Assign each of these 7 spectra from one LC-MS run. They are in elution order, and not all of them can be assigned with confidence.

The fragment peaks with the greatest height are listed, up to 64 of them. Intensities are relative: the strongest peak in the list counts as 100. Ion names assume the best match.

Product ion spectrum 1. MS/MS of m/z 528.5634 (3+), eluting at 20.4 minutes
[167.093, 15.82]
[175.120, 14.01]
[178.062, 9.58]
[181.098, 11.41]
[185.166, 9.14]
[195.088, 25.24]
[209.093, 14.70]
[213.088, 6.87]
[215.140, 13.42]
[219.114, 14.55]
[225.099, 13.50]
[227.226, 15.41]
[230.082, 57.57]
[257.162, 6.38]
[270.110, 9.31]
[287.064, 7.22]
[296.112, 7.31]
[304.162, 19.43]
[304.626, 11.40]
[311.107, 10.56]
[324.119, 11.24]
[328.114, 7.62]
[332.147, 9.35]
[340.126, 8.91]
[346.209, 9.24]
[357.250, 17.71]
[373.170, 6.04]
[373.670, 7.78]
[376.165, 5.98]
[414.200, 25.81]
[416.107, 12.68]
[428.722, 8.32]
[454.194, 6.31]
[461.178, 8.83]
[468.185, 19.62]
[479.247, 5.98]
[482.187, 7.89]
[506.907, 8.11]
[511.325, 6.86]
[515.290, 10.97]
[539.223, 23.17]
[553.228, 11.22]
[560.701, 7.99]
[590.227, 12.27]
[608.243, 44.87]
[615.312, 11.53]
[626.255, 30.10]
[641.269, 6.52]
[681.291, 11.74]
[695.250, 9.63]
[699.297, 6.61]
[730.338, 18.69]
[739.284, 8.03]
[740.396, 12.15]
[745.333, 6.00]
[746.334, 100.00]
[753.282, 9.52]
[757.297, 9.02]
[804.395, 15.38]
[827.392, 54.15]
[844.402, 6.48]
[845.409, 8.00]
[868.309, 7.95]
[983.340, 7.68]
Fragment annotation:
y3 +AQK: 346.21
y6 +DT[Dehydrated]A: 615.31
y7 +D: 730.34
y8 +P: 827.39
y8^2+: 414.20
b2 +HS: 225.10
b3 +D: 340.13
b4 +Q: 468.19
b5 +A: 539.22
b6 +S: 626.26
b7 +M: 757.30
y2-H2O: 257.16
b6-H2O: 608.24
b6-H2O^2+: 304.63
b7-H2O: 739.28
internal DT[Dehydrated]A: 270.11
internal PDD: 328.11
internal PDDT[Dehydrated]A: 482.19
internal PDDT[Dehydrated]AA: 553.23
ID: HSDQASMPDDT[Dehydrated]AAQK
Match probability: 55%
Other possibilities: HSDQASMPDD[Dehydrated]TAAQK (confidence 25%); HSDQASMPD[Dehydrated]DTAAQK (confidence 10%)
The fragments leave the site open.
From protein: Myosin-9 isoform X1 (myh9b, A0AC58J082)
Taxon: Danio rerio

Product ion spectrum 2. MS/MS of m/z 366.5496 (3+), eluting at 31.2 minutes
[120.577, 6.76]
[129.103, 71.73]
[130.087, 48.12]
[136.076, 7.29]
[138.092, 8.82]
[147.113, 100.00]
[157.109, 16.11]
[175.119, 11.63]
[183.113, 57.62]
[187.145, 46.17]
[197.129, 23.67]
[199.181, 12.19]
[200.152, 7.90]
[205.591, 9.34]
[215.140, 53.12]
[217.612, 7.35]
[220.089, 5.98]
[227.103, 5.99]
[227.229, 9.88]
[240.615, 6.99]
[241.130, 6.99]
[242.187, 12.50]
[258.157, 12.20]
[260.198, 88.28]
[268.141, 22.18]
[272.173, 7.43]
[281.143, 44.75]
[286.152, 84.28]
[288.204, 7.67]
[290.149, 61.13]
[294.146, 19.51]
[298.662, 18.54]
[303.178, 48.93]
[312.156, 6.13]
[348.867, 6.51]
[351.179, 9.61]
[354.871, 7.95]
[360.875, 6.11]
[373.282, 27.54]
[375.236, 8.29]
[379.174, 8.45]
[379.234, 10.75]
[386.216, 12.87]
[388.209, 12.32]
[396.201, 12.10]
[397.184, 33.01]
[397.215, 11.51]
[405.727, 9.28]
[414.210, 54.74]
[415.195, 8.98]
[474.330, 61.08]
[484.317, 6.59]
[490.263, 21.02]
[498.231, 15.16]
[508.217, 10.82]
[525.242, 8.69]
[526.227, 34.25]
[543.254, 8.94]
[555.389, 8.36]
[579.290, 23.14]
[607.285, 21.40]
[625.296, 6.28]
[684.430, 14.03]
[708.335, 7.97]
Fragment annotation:
y1 +K: 147.11
y2 +L: 260.20
y3 +L: 373.28
y3^2+: 187.15
y4 +T: 474.33
y6 +E[Dehydrated]V: 684.43
b2 +RE: 286.15
b3 +Q: 414.21
b4 +E[Dehydrated]: 525.24
y1-H2O: 129.10
y1-NH3: 130.09
y2-H2O: 242.19
y5-H2O: 555.39
b2-H2O: 268.14
b3-H2O: 396.20
b3-NH3: 397.18
b4-NH3: 508.22
b5-NH3: 607.29
b6-NH3: 708.34
a2: 258.16
a3: 386.22
parent-NH3^3+: 360.88
internal TL-H2O: 197.13
internal TL: 215.14
internal E[Dehydrated]VT-H2O: 294.15
internal E[Dehydrated]VT: 312.16
ID: REQE[Dehydrated]VTLLK
Match probability: 60%
Other possibilities: REQEVT[Dehydrated]LLK (confidence 10%); RE[Dehydrated]QEVTLLK (confidence 10%)
The fragments leave the site open.

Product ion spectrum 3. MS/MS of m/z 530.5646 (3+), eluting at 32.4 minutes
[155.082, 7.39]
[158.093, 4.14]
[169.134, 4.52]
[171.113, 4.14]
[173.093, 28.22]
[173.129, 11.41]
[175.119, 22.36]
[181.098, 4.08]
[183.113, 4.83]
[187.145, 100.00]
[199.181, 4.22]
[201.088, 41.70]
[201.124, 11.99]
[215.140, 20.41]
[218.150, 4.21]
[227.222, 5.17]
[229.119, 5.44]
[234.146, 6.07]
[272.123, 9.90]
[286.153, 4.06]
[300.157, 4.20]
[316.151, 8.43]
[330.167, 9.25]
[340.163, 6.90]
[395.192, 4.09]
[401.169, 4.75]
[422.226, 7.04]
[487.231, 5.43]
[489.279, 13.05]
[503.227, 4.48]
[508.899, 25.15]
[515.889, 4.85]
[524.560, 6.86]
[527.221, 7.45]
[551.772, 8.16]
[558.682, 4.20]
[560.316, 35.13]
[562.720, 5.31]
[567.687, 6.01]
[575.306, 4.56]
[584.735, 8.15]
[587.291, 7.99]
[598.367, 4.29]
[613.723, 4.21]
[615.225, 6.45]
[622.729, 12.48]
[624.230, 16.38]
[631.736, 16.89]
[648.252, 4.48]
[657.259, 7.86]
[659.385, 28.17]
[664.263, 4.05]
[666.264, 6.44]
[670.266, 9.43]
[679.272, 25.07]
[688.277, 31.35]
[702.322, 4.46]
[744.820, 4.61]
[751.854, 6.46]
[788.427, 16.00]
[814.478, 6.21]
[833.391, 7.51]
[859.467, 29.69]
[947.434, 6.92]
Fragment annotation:
y2 +SK: 234.15
y4 +TS: 422.23
y11^2+: 631.74
y12^2+ +I: 688.28
y13^2+ +L: 744.82
b2 +TL: 215.14
b9^2+: 527.22
b10^2+ +D: 584.74
y11-H2O^2+: 622.73
y12-H2O^2+: 679.27
b12-NH3^2+: 670.27
a2: 187.15
parent-H2O^3+: 524.56
ID: TLIGYQSHDDTSSK with a calcium ion in place of two protons (+37.947 Da) (unlocalised)
Match probability: 40%

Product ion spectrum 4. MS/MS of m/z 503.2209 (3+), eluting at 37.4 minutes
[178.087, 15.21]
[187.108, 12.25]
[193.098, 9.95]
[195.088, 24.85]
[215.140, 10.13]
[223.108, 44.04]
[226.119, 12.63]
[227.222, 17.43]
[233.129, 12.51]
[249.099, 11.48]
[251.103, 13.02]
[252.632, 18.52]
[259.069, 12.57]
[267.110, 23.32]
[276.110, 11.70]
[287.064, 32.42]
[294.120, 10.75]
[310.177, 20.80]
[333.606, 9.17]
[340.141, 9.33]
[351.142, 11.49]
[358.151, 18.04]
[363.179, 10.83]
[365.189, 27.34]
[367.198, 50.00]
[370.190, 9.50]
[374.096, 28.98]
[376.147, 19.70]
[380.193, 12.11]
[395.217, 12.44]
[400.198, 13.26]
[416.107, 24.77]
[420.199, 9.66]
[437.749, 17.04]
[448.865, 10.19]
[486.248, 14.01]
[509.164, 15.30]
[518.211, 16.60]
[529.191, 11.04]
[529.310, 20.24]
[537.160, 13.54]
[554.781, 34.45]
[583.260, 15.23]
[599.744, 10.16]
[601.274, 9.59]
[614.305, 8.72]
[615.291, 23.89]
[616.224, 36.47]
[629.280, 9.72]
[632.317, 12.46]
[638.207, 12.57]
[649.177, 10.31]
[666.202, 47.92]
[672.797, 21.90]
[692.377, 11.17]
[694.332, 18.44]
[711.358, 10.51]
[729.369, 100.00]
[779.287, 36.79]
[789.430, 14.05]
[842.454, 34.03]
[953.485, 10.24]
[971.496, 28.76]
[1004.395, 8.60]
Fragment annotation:
y2 +YK: 310.18
y3 +G: 367.20
y4^2+ +H: 252.63
y5 +Q: 632.32
y6 +P: 729.37
y6^2+: 365.19
y7 +L: 842.45
y8 +E: 971.50
y8^2+: 486.25
y9^2+ +H: 554.78
y9^3+: 370.19
y10^2+ +C[+45.9877]: 629.28
y11^2+ +S: 672.80
y11^3+: 448.87
b2 +YS: 251.10
b4 +C[+45.9877]H: 537.16
b5 +E: 666.20
b5^2+: 333.61
b6 +L: 779.29
b8 +PQ: 1004.40
b10^2+ +HG: 599.74
y5-NH3: 615.29
y8-H2O: 953.49
a2: 223.11
a4: 509.16
a5: 638.21
internal HG: 195.09
internal PQ: 226.12
internal HE-H2O: 249.10
internal C[+45.9877]H-CO: 259.07
internal HE: 267.11
internal C[+45.9877]H: 287.06
internal HGY: 358.15
internal PQH: 363.18
internal SC[+45.9877]H: 374.10
internal HEL: 380.19
internal C[+45.9877]HE: 416.11
internal PQHG: 420.20
internal C[+45.9877]HEL: 529.19
internal PQHGY: 583.26
ID: YSC[+45.9877]HELPQHGYK
Match probability: 90%

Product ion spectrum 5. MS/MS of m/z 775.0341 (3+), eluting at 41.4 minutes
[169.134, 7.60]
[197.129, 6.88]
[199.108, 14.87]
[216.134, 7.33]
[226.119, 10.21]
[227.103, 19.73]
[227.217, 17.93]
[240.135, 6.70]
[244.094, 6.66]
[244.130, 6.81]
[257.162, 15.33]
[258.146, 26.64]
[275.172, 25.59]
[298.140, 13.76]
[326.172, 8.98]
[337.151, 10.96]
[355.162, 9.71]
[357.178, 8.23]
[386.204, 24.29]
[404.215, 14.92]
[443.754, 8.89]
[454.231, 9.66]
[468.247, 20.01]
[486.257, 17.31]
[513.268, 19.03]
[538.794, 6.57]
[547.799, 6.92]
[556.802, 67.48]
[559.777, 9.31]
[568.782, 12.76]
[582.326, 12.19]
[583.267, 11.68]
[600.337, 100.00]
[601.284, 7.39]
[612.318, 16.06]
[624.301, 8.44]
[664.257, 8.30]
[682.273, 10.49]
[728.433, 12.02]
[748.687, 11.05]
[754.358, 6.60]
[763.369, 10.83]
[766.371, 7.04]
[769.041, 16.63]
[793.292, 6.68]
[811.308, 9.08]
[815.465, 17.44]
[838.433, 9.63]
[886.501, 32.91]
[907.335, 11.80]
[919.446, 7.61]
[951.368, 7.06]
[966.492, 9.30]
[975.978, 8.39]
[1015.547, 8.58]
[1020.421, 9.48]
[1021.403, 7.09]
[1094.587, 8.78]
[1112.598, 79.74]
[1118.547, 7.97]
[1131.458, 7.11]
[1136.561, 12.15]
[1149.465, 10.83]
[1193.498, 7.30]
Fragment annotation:
y2 +QK: 275.17
y3 +E: 404.22
y5 +PV: 600.34
y6 +K: 728.43
y7 +S: 815.47
y8 +A: 886.50
y8^2+: 443.75
y9 +E: 1015.55
y10 +P: 1112.60
y10^2+: 556.80
b4: 486.26
b5 +D: 601.28
y2-H2O: 257.16
y2-NH3: 258.15
y3-H2O: 386.20
y5-H2O: 582.33
y10-H2O: 1094.59
y10-H2O^2+: 547.80
y11-H2O^2+: 612.32
b3-H2O: 355.16
b4-H2O: 468.25
b8-H2O: 951.37
b10-H2O: 1193.50
internal PV-CO: 169.13
internal PV: 197.13
internal EP-CO: 199.11
internal SK: 216.13
internal EP: 227.10
internal DK: 244.13
internal PEA: 298.14
internal PVE: 326.17
internal NIE: 357.18
internal NIEP: 454.23
internal PEASK: 513.27
ID: EDKLDTENIEPEASKPVEQK and an aluminium ion in place of three protons (+23.958 Da), position not fixed by the fragments
Match probability: 90%
From protein: Eukaryotic translation initiation factor 4 gamma 1a isoform X1 (eif4g1a, A0A8M3B020)
Taxon: Danio rerio

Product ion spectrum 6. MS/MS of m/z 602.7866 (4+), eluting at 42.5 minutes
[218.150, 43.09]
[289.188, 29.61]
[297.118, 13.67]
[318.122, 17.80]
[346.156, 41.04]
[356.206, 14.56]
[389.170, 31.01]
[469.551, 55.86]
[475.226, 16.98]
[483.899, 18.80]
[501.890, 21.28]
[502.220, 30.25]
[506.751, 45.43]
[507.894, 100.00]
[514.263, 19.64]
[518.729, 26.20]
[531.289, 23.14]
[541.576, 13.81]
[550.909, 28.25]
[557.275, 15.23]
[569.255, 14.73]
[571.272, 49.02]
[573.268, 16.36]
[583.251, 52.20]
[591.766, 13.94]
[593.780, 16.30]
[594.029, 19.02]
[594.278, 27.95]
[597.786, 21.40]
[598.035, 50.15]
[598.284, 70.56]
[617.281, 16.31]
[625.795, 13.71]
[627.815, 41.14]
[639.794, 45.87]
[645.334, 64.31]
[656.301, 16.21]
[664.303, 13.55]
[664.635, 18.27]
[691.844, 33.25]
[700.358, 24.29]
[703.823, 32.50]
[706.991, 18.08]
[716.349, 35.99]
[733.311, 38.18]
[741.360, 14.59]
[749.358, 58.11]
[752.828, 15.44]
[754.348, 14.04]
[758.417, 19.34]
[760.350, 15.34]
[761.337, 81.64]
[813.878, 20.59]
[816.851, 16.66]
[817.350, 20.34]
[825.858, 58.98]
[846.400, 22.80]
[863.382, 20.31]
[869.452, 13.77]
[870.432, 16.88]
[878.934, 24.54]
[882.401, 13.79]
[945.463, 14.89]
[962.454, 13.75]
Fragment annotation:
y2 +AK: 218.15
y3 +A: 289.19
y5 +NQ: 531.29
y6 +N: 645.33
y7 +I: 758.42
b3 +RQA: 356.21
b6 +QQE: 741.36
b8^2+ +RD: 506.75
b9^2+ +E[Cation:Al]: 583.25
b9^3+: 389.17
b10^2+ +L: 639.79
b11^2+ +Q: 703.82
b11^3+: 469.55
b12^2+ +D: 761.34
b12^3+: 507.89
b13^2+ +E: 825.86
b13^3+: 550.91
b14^2+ +I: 882.40
b16^3+ +NN: 664.64
y5-NH3: 514.26
y8-H2O: 869.45
y8-NH3: 870.43
b12-NH3^2+: 752.83
b13-H2O^2+: 816.85
b13-NH3^2+: 817.35
parent-H2O^4+: 598.28
ID: RQAQQERDELQDEINNQAAK, carrying an aluminium ion in place of three protons (+23.958 Da) at an undetermined site
Match probability: 90%
From protein: Myosin-9 isoform X1 (myh9b, A0AC58J082)
Taxon: Danio rerio

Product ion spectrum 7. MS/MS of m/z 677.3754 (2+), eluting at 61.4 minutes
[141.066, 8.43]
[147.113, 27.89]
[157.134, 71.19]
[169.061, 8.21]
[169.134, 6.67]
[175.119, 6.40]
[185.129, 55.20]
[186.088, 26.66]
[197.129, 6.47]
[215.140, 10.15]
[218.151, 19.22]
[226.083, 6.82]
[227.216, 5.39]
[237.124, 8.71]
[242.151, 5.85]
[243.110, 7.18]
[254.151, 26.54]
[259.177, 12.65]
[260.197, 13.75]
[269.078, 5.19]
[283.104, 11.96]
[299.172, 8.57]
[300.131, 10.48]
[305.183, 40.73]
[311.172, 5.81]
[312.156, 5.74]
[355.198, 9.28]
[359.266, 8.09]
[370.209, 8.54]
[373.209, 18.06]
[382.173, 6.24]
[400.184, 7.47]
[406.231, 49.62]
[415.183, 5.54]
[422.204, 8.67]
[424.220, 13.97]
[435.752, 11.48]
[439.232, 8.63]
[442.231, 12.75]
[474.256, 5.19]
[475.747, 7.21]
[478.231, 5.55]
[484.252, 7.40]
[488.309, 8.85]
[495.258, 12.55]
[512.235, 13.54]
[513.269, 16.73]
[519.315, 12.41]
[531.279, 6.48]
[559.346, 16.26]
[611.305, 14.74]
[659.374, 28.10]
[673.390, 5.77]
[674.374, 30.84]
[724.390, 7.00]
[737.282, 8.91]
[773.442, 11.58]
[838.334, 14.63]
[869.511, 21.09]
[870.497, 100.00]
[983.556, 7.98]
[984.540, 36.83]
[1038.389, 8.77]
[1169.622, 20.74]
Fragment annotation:
y1 +K: 147.11
y2 +L: 260.20
y3 +V: 359.27
y4 +E: 488.31
y5 +A: 559.35
y6 +N[Deamidated]: 674.37
y7 +V: 773.44
y8 +P: 870.50
y8^2+: 435.75
y9 +N: 984.54
y11 +GQ: 1169.62
b2 +AL: 185.13
b3 +G: 242.15
b4 +Q: 370.21
b5 +N: 484.25
a2: 157.13
internal PV-CO: 169.13
internal GQ: 186.09
internal PV: 197.13
internal QN: 243.11
internal LGQ: 299.17
internal GQN: 300.13
internal NPV: 311.17
internal PVN[Deamidated]: 312.16
internal VN[Deamidated]AE: 415.18
internal QNPV: 439.23
internal PVN[Deamidated]AE: 512.24
internal PVN[Deamidated]AEV: 611.31
ID: ALGQNPVN[Deamidated]AEVLK
Match probability: 98%
Calculated monoisotopic mass: 1352.7300 Da
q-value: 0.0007

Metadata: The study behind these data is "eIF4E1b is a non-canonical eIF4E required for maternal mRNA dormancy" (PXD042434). Sample from Danio rerio. Enzymatic digestion was performed using trypsin. Fragmented by HCD.